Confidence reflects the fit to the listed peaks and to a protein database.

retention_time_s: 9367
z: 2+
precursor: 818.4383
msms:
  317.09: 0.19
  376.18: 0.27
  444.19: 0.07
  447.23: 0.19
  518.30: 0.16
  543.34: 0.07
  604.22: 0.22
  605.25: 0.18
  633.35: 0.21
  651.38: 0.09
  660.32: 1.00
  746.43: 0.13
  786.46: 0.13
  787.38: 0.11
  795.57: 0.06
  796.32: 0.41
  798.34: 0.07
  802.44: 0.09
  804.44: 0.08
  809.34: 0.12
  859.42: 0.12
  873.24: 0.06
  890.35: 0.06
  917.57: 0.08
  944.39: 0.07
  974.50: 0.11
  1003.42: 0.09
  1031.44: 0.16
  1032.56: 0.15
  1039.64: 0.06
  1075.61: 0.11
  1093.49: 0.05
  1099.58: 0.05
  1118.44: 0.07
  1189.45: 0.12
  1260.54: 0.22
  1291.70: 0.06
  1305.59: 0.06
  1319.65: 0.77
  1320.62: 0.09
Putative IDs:
* (tmt)-SC(cam)RLIPHSGSHR	90%
PTMs: a TMT 6/10/11-plex tag on the N-terminus and carbamidomethylation on C2
Formula: C65[13C]4H115N24[15N]O19S
Theoretical neutral mass: 1634.8626 Da
Mass error: -0.4 ppm
Share of listed intensity explained: 49%
Bond coverage: 5 of 11
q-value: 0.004
Protein: Gamma-crystallin D (CRYGD, P07320)
Protein positions: 78-89
Order taken from the database: C2-R3, P6-H7, S8-R12
Annotated peaks: 660.32 [y11++]; 1319.65 [y11]; 633.35 [b3]; 317.09 [b1]; 746.43 [b4]; 859.42 [b5]; 809.34 [precursor-H2O++]; 1075.61 [b7-H2O]; 1320.62 [y11 13C]; 651.38 [y11-H2O++]; 1003.42 [y9]; 543.34 [y5]; 890.35 [y8]; 873.24 [y8-NH3]; 1093.49 [b7]

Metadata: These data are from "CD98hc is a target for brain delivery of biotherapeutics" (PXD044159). The origin of the sample is Homo sapiens. Cleaved with trypsin. Spectra were acquired by CID fragmentation; the instrument was Orbitrap Fusion. MS2 resolution: low (0.5 m/z tolerance).